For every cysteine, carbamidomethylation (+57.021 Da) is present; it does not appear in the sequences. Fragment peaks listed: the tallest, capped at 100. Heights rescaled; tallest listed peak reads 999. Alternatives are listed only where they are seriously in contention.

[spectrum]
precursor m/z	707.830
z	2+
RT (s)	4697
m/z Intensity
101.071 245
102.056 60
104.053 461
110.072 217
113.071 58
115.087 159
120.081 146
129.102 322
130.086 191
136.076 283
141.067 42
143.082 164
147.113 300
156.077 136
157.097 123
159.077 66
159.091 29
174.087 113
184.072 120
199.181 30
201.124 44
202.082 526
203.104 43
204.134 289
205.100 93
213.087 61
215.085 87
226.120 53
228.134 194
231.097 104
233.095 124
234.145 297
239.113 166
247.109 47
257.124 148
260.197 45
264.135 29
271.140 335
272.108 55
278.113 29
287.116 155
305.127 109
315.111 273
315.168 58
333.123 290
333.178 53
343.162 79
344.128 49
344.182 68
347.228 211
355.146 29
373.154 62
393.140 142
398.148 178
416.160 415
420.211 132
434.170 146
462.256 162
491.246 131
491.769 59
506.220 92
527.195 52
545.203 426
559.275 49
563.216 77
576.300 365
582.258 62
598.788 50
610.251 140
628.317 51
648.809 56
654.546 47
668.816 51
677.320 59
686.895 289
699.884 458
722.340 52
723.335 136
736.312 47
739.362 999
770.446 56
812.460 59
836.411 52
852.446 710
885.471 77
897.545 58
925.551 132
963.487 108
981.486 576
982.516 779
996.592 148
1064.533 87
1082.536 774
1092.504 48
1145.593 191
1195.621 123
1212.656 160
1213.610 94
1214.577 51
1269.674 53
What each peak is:
Imm-E	102.056
Imm-M	104.053
y1-H2O	129.102
y1-NH3	130.086
Imm-Y	136.076
y1	147.113
a2	174.087
b2-H2O	184.072
int. LS	201.124
b2	202.082
int. TE-CO	203.104
int. TM-CO	205.100
int. TE-H2O	213.087
int. TM-H2O	215.085
int. TE	231.097
int. TM	233.095
y2	234.145
int. YN	278.113
a3	305.127
b3-H2O	315.111
b3	333.123
int. NDL	343.162
int. TEI	344.182
y3	347.228
int. YND	393.140
b4-H2O	416.160
b4	434.170
y4	462.256
y8++	491.246
b5-H2O	545.203
y5-NH3	559.275
b5	563.216
y5	576.300
y11-H2O++	648.809
y6-NH3	722.340
y6	739.362
y7	852.446
y8-H2O	963.487
y8	981.486
y9-H2O	1064.533
y9	1082.536
Peptide call: (carb)-GTMTEIYNDLSK
Probability correct: 0.99
PTMs: carbamylation on the N-terminus | Chemical formula: C59H95N15O23S | Calculated monoisotopic mass: 1413.6446 Da | Intensity explained: 57% | Protein match: MYND-type zinc finger-containing chromatin reader ZMYND8 (ZMYND8, Q9ULU4) | Observed mass: 1413.645 Da | Stretches of unproven order: G1-T2

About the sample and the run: Origin (species): Homo sapiens. The sample: strain: U2OS; treatment: hydroxyurea; time: 24 h; extract: His10-SUMO-2 conjugate purification (denaturing). Digestion: trypsin. Fragmentation = HCD.